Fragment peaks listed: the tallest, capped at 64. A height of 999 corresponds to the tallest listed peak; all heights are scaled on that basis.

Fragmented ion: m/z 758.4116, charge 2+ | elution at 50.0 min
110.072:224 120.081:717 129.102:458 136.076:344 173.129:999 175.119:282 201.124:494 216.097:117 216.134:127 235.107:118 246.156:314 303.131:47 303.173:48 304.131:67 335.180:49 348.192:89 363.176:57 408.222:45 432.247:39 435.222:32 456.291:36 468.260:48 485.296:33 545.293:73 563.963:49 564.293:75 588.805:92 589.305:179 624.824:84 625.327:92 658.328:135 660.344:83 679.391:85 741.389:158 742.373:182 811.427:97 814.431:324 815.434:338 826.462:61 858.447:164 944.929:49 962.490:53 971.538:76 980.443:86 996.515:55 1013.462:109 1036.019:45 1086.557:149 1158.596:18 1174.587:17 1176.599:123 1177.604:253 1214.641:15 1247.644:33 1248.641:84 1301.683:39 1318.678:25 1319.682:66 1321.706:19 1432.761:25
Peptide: ITSKDIVTPEAWR (confidence 0.90)
Chemical formula: C68H110N18O21
Calculated mass: 1514.8093 Da
Error: -0.4 ppm
Bond coverage: 7 of 12
Protein: AT-rich interactive domain-containing protein 1B (Arid1b, E9Q4N7)
Protein positions: 1683-1695
Identified fragments:
175.119,y1
658.328,y5
858.447,y7
971.538,y8
1086.557,y9
1214.641,y10
1301.683,y11
545.293,b5
Likely also present: SIFSSQSTLAAPAGHPPTSGVEK, charge 3, m/z 757.05; its peaks: b2 201.124, b3 348.192, y4 432.247, b4 435.222, y8 814.431, y12 1176.599, y13 1247.644, y14 1318.678

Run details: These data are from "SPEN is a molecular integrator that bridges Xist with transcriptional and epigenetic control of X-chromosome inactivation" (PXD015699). Species: Mus musculus. Conditions of this sample: material: nuclear extract; extract: GFP-trap immunoprecipitate. Digested with trypsin. Spectra from Q Exactive HF-X, fragmentation method HCD.